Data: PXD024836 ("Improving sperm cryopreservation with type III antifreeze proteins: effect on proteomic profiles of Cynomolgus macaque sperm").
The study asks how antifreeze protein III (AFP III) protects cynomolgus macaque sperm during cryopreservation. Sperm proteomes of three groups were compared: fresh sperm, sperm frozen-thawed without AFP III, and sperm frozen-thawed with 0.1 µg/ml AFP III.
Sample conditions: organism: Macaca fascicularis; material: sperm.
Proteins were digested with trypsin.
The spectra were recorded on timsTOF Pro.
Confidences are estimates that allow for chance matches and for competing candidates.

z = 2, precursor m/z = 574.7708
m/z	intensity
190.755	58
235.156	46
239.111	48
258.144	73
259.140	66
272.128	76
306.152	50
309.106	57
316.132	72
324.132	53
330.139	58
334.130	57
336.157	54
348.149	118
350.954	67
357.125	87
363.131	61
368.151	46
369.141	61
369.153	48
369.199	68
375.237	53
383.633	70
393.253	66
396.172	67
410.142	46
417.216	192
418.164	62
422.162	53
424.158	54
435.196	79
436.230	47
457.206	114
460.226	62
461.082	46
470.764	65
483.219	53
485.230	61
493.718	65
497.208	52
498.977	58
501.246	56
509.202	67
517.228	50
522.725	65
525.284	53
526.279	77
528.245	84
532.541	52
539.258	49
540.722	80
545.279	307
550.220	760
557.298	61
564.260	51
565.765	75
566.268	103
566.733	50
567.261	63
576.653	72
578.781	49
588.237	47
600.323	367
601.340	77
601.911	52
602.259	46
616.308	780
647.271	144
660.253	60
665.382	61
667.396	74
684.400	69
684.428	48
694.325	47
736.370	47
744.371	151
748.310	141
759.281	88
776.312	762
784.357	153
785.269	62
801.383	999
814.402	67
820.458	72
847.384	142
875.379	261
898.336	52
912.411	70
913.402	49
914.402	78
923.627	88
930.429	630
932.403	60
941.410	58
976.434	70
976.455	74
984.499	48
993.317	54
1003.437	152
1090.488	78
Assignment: AFEGQAQGANR
Estimated confidence: 0.99
Other possibilities: none
PTMs: none
Molecular formula: C47H73N17O17
Monoisotopic mass: 1147.5370 Da
Precursor error: -8.7 ppm
Bonds covered: 7 of 10
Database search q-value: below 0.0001
Residues whose order the peaks leave open: G8-R11
Assigned peaks: 272.128 y2-NH3, 330.139 b3-H2O, 348.149 b3, 417.216 y4, 457.206 y9-NH3²⁺, 528.245 y5-NH3, 539.258 y10²⁺, 545.279 y5, 565.765 prec-H2O²⁺, 566.268 prec-NH3²⁺, 616.308 y6, 744.371 y7, 784.357 y8-NH3, 801.383 y8, 912.411 y9-H2O, 913.402 y9-NH3, 930.429 y9